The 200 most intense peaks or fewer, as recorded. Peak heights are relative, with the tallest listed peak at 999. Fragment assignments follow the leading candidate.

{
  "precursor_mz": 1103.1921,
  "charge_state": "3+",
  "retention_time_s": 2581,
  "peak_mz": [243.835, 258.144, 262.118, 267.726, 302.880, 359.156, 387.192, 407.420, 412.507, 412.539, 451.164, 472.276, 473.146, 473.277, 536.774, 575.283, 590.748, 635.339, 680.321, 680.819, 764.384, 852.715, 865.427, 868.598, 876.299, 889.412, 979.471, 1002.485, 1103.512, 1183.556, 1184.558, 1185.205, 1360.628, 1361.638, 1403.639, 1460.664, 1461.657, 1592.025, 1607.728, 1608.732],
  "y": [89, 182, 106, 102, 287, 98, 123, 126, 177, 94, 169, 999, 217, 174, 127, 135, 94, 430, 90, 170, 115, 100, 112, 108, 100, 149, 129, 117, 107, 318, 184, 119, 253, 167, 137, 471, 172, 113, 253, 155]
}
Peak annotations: no assignments
Best candidate: no confident match
Neutral mass: 3306.554 Da

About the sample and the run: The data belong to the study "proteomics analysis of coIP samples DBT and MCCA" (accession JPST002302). The biological source of the sample is Mus musculus. Recorded for this sample: treatment: anti-MCCA antibody pull-down. Digested with trypsin. Spectra were acquired by HCD fragmentation; the instrument was Q Exactive.